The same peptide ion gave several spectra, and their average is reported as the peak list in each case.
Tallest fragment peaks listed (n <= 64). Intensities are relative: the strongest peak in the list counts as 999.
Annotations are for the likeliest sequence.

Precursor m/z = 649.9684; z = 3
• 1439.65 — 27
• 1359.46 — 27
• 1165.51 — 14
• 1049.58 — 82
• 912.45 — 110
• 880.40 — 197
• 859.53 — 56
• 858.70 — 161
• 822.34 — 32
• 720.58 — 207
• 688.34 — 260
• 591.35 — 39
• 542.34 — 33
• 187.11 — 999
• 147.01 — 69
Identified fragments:
y1 +K	147.01
y5	591.35
y6 +P	688.34
y8 +SH	912.45
y9 +H	1049.58
y12 +EFN	1439.65
y12²⁺	720.58
a2	187.11
y14-H2O²⁺ or y14-NH3²⁺	858.70
Top candidate: TLMYEFNHSHPSEVEK
How sure: 0.90
Formula: C86H126N22O28S | Stretches of unproven order: T1-Y4, E5-N7, S9-H10, S12-E15

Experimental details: Source organism: Escherichia coli. Precursors were fragmented using HCD. Fragment tolerance: 0.5 m/z.